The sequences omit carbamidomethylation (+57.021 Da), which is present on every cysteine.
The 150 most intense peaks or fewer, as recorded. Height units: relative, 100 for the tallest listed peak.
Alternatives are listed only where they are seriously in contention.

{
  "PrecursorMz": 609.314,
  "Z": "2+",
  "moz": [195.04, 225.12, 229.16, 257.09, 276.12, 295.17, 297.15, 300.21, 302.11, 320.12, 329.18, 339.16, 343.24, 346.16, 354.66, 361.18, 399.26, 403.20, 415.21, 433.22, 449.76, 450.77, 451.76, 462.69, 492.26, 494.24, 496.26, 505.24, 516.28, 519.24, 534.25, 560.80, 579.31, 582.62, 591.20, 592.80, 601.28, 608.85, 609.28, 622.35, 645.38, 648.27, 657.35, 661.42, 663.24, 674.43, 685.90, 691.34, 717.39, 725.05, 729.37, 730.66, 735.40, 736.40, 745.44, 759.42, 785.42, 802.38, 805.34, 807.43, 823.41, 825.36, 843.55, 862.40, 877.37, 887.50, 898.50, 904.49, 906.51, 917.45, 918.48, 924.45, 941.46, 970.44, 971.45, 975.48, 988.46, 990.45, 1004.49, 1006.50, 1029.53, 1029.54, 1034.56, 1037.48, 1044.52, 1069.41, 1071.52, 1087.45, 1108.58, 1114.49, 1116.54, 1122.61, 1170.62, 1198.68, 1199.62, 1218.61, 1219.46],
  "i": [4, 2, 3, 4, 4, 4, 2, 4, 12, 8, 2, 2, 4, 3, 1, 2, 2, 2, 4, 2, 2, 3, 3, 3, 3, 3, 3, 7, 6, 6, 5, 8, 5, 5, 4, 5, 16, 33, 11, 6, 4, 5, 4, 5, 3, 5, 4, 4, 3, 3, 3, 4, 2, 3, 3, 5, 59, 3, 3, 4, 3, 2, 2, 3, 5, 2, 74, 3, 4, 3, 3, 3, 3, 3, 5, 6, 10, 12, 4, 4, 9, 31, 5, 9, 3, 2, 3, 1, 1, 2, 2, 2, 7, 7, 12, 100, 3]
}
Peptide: STMLYNK(hib)FK - 0.75; STMLYNKFK(hib) - 0.15
Same sequence; the site is what is uncertain.
Organism: Mus musculus | Observed mass: 1216.613 Da
Fragment ions, taking the likeliest candidate: {"622.35": "y4", "785.42": "y5", "898.50": "y6", "449.76": "y6^2", "1029.54": "y7", "320.12": "b3", "433.22": "b4", "924.45": "b7", "1071.52": "b8", "302.11": "b3-H2O", "415.21": "b4-H2O"}

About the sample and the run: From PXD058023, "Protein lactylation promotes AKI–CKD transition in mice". Sample organism: Mus musculus. Conditions of this sample: material: kidney. Digestion of the proteins employed trypsin. Acquisition instrument: timsTOF Pro. The peak lists were processed by MaxQuant, which moves fragments of known charge to their 1+ m/z.